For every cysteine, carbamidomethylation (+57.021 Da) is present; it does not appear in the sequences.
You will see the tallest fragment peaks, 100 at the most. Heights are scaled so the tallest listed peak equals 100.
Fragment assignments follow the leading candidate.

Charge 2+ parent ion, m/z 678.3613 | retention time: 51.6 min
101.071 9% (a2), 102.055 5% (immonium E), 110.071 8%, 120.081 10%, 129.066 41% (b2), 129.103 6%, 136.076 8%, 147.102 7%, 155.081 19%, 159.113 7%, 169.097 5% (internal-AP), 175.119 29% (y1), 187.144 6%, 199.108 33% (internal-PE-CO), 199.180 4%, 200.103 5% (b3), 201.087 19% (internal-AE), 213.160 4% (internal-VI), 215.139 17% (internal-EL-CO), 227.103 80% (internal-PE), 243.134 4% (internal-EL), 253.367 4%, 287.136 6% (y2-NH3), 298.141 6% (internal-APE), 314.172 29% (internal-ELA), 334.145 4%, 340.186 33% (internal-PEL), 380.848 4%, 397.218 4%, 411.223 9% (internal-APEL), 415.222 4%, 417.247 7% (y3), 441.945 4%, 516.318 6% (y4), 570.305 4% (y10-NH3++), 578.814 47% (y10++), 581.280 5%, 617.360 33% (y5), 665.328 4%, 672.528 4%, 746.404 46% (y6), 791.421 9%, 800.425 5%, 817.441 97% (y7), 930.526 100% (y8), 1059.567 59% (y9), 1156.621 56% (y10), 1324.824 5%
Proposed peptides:
- GAAPELAETVIER: 99%
Mods: none
Calculated monoisotopic mass: 1354.7092 Da
Explained intensity: 86%
Bonds covered: 10 of 12
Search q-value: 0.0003
Protein: Aspartokinase (BKP66_16250, A0AAP7N5Q0)
Species: Bacillus amyloliquefaciens
Residues the ladder does not order: G1-A2, I11-E12

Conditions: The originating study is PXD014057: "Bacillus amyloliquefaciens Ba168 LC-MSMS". The biological source of the sample is Bacillus amyloliquefaciens. Protease used: trypsin. Run on Q Exactive.